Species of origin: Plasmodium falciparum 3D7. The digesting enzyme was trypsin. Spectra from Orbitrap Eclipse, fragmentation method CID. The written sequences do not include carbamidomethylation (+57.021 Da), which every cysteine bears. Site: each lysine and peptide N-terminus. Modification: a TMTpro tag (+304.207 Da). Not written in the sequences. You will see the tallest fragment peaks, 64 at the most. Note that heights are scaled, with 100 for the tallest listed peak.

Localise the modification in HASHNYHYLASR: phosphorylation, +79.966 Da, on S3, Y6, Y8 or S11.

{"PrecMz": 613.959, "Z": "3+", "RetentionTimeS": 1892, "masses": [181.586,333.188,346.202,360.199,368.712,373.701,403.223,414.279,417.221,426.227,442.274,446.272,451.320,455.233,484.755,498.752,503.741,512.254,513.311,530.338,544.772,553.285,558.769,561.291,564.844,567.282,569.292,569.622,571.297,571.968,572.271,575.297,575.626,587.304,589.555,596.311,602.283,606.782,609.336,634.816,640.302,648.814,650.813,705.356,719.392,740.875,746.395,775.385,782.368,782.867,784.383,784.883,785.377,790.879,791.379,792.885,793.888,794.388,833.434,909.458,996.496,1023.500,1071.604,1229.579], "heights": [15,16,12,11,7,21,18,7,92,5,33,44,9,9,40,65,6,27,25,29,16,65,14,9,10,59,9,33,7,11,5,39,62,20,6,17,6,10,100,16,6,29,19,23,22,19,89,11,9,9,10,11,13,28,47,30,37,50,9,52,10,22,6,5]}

There is a fit between y8^2+ at 512.254, y7 at 909.458 and y8 at 1023.500 and S3, and none between y8^2+ at 512.254, y7 at 909.458 and y8 at 1023.500 and Y6. It is S3, and not Y8, that fits y5 at 609.336, y6 at 746.395 and y7 at 909.458. Supporting ion data: y5 at 609.336, y6 at 746.395 and y7 at 909.458. Fit: S3, not S11. The location is S3: HAS(ph)HNYHYLASR.

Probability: 0.99
Assigned peaks: 333.188 (y3); 360.199 (b4-H3PO4^2+); 373.701 (y6^2+); 414.279 (a1); 417.221 (b5-H3PO4^2+); 442.274 (b1); 446.272 (y4); 455.233 (y7^2+); 498.752 (b6-H3PO4^2+); 503.741 (y8-NH3^2+); 512.254 (y8^2+); 513.311 (b2); 567.282 (b7-H3PO4^2+); 572.271 (y9-NH3^2+); 609.336 (y5); 648.814 (b8-H3PO4^2+); 650.813 (y11-H3PO4^2+); 705.356 (b9-H3PO4^2+); 719.392 (b4-H3PO4); 740.875 (b10-H3PO4^2+); 746.395 (y6); 784.383 (b11-H3PO4^2+); 784.883 (b11-H3PO4^2+ 13C); 785.377 (b11-H3PO4^2+ 13C2); 833.434 (b5-H3PO4); 909.458 (y7); 996.496 (b6-H3PO4); 1023.500 (y8); 1229.579 (y10-H3PO4)